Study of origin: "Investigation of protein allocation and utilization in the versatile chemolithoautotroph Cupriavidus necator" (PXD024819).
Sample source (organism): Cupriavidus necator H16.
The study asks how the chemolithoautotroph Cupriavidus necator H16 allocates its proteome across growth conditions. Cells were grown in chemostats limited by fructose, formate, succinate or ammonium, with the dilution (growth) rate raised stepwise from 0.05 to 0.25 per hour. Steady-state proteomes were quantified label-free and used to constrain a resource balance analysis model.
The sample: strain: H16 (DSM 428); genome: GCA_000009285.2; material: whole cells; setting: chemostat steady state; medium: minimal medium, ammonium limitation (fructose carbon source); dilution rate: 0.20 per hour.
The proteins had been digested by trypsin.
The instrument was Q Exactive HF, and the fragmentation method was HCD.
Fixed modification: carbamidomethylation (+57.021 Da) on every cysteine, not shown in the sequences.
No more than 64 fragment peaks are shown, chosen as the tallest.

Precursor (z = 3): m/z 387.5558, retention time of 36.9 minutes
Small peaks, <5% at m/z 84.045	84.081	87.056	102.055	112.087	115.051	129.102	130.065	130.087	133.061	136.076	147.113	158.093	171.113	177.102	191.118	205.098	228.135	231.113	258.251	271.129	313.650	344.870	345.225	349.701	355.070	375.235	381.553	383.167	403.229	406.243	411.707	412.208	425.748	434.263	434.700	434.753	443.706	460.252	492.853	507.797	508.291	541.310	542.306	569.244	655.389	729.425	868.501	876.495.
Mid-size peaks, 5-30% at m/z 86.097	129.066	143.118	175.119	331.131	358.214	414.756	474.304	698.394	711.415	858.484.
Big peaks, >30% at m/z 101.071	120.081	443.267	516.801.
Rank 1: GAFGIGVRLDR
Certainty: leaning
Other contenders: GAFGLGVRLDR (doubtful)
The sequence fits with Ile and with Leu.
Interpreted peaks, taking the likeliest candidate:
* 443.27 = y8++
* 120.08 = immonium F
* 516.80 = y9++
* 101.07 = a2+
* 86.10 = immonium L/I
* 175.12 = y1+
* 129.07 = b2+
* 414.76 = y7++
* 358.21 = y6++
* 698.39 = y6-NH3+
* 143.12 = int. GI-CO
* 205.10 = int. FG
* 112.09 = immonium R-NH3
* 508.29 = y9-NH3++
* 177.10 = int. FG-CO
* 171.11 = int. GI
* 542.31 = y4-NH3+
* 381.55 = prec-H2O+++
* 868.50 = y8-NH3+
* 344.87 = y9+++
* 434.75 = y8-NH3++
* 403.23 = y3+
* 349.70 = y6-NH3++
* 507.80 = y9-H2O++
* 406.24 = y7-NH3++
* 158.09 = y1-NH3+
* 434.26 = y8-H2O++
* 228.14 = int. GIG